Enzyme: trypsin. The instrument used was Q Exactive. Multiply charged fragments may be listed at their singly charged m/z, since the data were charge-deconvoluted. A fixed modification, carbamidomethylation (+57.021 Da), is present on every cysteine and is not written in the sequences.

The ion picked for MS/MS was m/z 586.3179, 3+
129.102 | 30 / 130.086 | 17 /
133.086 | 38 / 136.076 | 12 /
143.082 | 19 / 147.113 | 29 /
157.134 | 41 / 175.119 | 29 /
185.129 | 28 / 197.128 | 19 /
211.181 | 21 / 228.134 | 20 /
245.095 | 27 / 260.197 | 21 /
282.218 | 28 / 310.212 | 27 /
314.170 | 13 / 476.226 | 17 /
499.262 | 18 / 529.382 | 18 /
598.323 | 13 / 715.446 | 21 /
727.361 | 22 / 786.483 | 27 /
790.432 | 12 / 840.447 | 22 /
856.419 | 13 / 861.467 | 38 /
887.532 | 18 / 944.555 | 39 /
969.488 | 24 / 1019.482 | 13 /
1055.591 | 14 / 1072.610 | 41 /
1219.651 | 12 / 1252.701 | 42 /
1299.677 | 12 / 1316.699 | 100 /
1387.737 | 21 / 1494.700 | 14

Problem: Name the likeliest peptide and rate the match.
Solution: AAINAPM(ox)QGTAADIIKR
Estimated confidence: high

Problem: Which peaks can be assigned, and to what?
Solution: y12 at 1316.699 | y12-CH4SO at 1252.701 | y10 at 1072.610 | y9 at 944.555 | y1 at 175.119 | y7 at 786.483 | y13 at 1387.737 | y6 at 715.446 | b2 at 143.082 | y4 at 529.382 | y8 at 887.532 | y10-NH3 at 1055.591 | y12-NH3 at 1299.677 | y11 at 1219.651